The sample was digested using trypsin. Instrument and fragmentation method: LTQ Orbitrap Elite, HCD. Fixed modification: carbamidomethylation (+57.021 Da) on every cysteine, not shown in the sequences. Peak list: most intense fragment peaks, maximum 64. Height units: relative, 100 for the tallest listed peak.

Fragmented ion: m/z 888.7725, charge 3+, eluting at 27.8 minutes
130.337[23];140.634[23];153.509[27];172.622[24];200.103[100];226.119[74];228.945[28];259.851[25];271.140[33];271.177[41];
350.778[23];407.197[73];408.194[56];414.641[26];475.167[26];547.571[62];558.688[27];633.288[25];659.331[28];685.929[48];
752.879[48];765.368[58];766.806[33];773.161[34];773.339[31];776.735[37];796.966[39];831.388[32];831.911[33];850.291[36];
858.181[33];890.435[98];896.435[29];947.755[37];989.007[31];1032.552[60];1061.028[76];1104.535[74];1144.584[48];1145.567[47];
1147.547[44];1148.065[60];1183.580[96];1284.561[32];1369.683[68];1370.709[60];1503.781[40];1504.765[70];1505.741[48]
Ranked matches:
1. AGAVASSGSSVQSAPGSHYTLQ[+0.9840]LSSASR: fair
Precursor neutral mass: 2663.296 Da
Peak annotations: 200.103 is b3, 752.879 is y14^2, 831.911 is y16^2, 989.007 is y19^2, 1061.028 is y21^2, 1104.535 is y22^2, 1148.065 is y23^2, 1183.580 is y24^2, 1504.765 is y14